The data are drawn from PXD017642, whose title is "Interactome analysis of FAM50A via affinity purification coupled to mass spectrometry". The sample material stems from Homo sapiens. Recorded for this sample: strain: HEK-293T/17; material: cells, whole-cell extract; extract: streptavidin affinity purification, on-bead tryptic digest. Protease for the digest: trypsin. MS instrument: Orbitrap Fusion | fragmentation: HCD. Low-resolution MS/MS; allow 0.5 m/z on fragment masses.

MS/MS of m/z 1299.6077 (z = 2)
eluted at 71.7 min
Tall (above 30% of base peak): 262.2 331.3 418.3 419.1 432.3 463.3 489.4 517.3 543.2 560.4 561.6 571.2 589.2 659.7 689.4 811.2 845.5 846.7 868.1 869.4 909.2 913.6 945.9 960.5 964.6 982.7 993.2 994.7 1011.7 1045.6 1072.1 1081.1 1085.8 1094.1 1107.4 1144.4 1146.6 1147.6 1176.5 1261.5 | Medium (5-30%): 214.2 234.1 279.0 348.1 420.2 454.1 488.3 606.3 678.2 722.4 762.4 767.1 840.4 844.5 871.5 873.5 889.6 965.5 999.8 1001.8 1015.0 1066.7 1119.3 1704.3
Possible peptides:
1. NFSSVAASSGNTTLN(deam)GEDGVEQTAIK: 0.85
Modified residues: deamidation on N15
Theoretical neutral mass: 2597.2093 Da
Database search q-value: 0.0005
Observed mass: 2597.201 Da
Residues the ladder does not order: N1-F2, S3-A6, A7-L14, G16-E17, G19-V20, A24-K26
Fragment assignments:
- 1146.6: y11
- 262.2: b2
- 331.3: y3
- 517.3: b5-H2O
- 845.5: y8
- 689.4: y6
- 432.3: y4
- 418.3: b4-H2O
- 560.4: y5
- 960.5: y9
- 1261.5: y12
- 846.7: y8 13C
- 1147.6: y11 13C
- 589.2: b6-NH3
- 234.1: a2
- 606.3: b6